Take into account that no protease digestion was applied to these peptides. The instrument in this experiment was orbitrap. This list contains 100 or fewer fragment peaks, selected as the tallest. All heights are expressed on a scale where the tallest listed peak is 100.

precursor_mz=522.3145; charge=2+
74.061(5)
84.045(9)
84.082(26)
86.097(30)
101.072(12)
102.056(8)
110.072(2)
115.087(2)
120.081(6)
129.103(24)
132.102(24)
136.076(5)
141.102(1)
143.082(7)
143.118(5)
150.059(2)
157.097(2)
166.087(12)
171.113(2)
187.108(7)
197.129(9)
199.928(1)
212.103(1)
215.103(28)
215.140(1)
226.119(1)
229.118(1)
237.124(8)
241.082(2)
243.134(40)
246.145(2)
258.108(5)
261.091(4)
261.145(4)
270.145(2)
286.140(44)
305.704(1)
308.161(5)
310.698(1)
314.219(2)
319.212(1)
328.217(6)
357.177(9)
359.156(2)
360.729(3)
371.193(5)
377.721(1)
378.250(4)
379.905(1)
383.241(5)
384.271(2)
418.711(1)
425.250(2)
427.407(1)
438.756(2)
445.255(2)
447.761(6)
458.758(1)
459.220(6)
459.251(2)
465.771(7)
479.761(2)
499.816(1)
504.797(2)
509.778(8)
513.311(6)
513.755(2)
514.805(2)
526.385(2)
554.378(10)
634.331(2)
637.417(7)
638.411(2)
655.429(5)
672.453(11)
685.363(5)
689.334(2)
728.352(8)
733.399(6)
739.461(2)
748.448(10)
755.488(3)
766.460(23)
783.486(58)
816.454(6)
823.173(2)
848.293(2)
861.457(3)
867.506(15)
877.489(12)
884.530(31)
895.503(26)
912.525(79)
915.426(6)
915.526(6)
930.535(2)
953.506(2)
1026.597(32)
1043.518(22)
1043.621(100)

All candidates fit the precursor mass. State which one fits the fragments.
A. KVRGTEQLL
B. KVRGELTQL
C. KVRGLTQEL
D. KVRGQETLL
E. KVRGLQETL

Pick C, KVRGLTQEL.

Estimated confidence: firm
Fragment ions: 74.06 is imm. T | 84.05 is imm. E-H2O | 84.08 is imm. K-NH3 | 86.10 is imm. L/I | 101.07 is imm. Q | 102.06 is imm. E | 132.10 is y1 | 243.13 is y2-H2O | 261.15 is y2 | 319.21 is b6-H2O 2+ | 328.22 is b6 2+ | 359.16 is internal-TQE | 371.19 is y3-H2O | 383.24 is b7-H2O 2+ | 384.27 is b3 | 447.76 is b8-H2O 2+ | 513.31 is prec-H2O 2+ | 526.39 is a5 | 554.38 is b5 | 637.42 is b6-H2O | 655.43 is b6 | 755.49 is a7 | 766.46 is b7-NH3 | 783.49 is b7 | 816.45 is y7 | 884.53 is a8 | 895.50 is b8-NH3 | 912.53 is b8 | 915.53 is y8 | 1043.62 is prec